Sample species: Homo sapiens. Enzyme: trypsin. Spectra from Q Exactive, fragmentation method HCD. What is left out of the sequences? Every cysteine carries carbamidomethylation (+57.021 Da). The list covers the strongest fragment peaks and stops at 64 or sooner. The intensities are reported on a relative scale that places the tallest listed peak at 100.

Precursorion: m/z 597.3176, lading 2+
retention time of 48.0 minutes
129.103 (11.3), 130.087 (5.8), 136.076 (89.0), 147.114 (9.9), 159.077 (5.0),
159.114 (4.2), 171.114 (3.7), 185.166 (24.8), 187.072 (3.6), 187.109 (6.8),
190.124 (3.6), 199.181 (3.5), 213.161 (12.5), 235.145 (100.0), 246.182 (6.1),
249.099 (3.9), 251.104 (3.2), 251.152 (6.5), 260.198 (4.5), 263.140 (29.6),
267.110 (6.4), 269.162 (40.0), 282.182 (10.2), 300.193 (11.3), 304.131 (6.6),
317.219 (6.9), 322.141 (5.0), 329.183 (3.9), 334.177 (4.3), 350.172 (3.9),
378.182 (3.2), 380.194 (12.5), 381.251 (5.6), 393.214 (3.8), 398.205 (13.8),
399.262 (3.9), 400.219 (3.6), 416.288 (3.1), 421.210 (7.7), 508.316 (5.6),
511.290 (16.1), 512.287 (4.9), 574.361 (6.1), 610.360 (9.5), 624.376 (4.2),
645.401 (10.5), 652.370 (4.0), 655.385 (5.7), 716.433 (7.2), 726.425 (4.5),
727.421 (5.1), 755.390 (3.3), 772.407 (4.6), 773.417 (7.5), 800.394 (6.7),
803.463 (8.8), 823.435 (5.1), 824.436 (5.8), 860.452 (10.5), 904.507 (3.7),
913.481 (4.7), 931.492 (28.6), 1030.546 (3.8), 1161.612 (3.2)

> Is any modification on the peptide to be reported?
No.

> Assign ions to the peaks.
m/z 269.16: y2+ +HL
m/z 398.21: y3+ +E
m/z 511.29: y4+ +L
m/z 610.36: y5+ +V
m/z 773.42: y6+ +Y
m/z 860.45: y7+ +S
m/z 931.49: y8+ +A
m/z 263.14: b2+ +YV
m/z 334.18: b3+ +A
m/z 421.21: b4+ +S
m/z 251.15: y2-H2O+
m/z 380.19: y3-H2O+
m/z 913.48: y8-H2O+
m/z 235.15: a2+
m/z 393.21: a4+
m/z 159.08: int(AS)
m/z 171.11: int(VA)
m/z 185.17: int(VL-CO)
m/z 213.16: int(VL)
m/z 249.10: int(EH-H2O)
m/z 251.10: int(SY)
m/z 267.11: int(EH)
m/z 304.13: int(ASY-H2O)
m/z 322.14: int(ASY)
m/z 350.17: int(SYV)
m/z 136.08: imm Y

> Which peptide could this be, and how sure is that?
1) YVASYVLEHL, probability 99%

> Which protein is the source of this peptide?
Carboxypeptidase B (CPB1, P15086), residues 407 to 416.

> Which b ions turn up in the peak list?
b2, b3 and b4.

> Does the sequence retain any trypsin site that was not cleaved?
None present.